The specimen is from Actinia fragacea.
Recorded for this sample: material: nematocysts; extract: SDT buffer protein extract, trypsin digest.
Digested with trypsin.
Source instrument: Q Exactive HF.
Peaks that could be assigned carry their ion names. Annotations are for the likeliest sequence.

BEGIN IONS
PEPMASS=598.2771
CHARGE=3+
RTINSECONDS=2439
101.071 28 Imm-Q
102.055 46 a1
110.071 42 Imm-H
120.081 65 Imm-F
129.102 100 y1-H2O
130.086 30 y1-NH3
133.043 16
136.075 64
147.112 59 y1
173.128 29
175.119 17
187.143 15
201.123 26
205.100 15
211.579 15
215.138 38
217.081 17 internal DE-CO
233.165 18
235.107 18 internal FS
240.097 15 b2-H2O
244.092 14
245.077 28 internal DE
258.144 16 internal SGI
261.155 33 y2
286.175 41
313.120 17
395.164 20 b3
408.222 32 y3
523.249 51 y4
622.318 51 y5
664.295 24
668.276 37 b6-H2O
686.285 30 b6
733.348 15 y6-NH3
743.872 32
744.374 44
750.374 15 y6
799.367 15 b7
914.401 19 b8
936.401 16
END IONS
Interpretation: EQHFSGIDEQVDFNK
P(correct): 0.99
PTMs: none | Theoretical neutral mass: 1791.8064 Da | Explained intensity: 64% | Source protein: Uncharacterized protein LOC116303322 (LOC116303322, A0A6P8IPC8) | Protein positions: 164-178 | Order taken from the database: E1-H3, F4-G6